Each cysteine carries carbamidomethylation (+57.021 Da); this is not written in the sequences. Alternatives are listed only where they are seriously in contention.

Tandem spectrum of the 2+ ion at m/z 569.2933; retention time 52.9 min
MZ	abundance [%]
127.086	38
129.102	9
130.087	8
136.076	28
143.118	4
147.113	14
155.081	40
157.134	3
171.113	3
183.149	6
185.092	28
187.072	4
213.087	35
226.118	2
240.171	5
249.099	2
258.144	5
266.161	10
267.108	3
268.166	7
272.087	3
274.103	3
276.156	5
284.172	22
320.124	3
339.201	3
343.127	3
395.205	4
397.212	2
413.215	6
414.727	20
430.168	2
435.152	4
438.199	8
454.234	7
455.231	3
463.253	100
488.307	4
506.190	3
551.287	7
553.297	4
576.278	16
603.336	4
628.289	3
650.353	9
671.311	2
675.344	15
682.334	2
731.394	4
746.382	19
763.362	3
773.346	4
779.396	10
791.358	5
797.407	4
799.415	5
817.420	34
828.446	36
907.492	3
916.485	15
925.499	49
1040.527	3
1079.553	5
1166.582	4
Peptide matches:
* PDPPQDLVEK: almost certain
PTMs: none | Formula: C50H80N12O18 | Calculated monoisotopic mass: 1136.5714 Da | Error: +0.6 ppm | Bond coverage: 9 of 9 | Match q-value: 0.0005 | Protein: Apolipoprotein A-II (apoa2, A0A8P4KSP4) | Position in protein: 23-32 | Residues whose order the peaks leave open: none
Peaks accounted for:
- y1-H2O, 129.102
- y1-NH3, 130.087
- y1, 147.113
- a2, 185.092
- b2, 213.087
- internal PQ, 226.118
- y2-H2O, 258.144
- y2, 276.156
- y7++, 414.727
- internal DPPQ, 438.199
- y8++, 463.253
- y4, 488.307
- internal PQDLV, 553.297
- y5, 603.336
- internal PPQDLV, 650.353
- y6, 731.394
- b7, 763.362
- y7, 828.446
- y8-H2O, 907.492
- y8, 925.499
- y9, 1040.527

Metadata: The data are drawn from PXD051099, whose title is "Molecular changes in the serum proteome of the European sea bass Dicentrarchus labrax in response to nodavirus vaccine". Species: Dicentrarchus labrax. Sample conditions: material: blood serum. Cleavage enzyme: trypsin. Measurements were performed with Orbitrap Exploris 480 as the instrument.